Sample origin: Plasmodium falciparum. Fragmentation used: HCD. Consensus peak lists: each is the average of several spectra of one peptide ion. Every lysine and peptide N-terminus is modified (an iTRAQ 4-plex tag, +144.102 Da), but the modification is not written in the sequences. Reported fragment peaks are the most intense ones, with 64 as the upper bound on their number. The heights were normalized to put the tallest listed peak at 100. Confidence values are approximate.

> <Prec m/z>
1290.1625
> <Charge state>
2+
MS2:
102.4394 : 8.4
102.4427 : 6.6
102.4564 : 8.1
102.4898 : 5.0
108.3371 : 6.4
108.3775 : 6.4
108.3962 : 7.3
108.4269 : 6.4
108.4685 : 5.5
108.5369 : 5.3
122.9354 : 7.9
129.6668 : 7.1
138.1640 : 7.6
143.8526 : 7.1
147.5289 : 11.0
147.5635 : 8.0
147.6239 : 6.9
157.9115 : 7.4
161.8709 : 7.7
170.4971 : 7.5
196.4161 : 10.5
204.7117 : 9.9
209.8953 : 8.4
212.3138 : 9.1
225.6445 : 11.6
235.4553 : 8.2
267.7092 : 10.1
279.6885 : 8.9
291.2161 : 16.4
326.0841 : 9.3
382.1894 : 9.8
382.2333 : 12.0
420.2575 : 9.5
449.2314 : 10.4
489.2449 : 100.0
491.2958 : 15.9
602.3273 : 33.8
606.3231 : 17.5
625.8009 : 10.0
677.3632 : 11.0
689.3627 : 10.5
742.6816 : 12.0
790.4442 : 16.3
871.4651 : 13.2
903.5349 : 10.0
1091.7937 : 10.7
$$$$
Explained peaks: y1 (291.2161) | y2 (420.2575) | b3 (489.2449) | y3 (491.2958) | b4 (602.3273) | y4 (606.3231) | y5 (677.3632) | b5 (689.3627) | y6 (790.4442) | b7-H2O (871.4651) | y7 (903.5349)
Matches:
  TQDISSISDEDIDIILADAEK (prob. 0.99)
Modified residues: only the fixed ones
Elemental formula: C104[13C]6H183N25[15N]2O43
Calculated monoisotopic mass: 2578.3105 Da